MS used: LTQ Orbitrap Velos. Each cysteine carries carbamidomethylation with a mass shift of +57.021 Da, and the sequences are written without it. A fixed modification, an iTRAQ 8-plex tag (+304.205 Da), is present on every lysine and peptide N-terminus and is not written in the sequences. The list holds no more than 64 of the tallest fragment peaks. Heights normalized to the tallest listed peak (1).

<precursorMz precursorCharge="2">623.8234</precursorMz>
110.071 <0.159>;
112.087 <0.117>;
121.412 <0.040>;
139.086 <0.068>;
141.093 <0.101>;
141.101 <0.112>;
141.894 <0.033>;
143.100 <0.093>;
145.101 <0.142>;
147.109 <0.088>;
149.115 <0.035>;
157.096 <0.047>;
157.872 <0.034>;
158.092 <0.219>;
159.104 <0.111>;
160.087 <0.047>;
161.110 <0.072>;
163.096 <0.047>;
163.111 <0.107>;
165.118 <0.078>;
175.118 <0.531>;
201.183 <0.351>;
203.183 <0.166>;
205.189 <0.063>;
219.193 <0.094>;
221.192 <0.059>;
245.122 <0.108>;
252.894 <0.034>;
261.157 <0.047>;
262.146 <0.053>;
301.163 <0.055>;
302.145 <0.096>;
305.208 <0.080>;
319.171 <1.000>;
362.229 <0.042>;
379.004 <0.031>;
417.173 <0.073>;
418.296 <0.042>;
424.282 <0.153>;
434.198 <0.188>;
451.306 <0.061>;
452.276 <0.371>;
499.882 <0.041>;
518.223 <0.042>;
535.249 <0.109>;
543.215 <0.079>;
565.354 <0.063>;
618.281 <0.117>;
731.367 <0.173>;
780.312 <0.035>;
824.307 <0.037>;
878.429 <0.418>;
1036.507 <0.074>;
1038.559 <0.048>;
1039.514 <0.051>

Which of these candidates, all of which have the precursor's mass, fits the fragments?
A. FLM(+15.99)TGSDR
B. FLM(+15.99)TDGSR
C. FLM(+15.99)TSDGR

Answer: B

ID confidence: 0.99
Interpreted peaks:
mz,ion
175.118,y1
262.146,y2
319.171,y3
434.198,y4
535.249,y5
452.276,b1
565.354,b2
158.092,y1-NH3
245.122,y2-NH3
301.163,y3-H2O
302.145,y3-NH3
417.173,y4-NH3
518.223,y5-NH3
618.281,y6-CH4SO
731.367,y7-CH4SO
424.282,a1
112.087,R-NH3 immonium
305.208,intact tag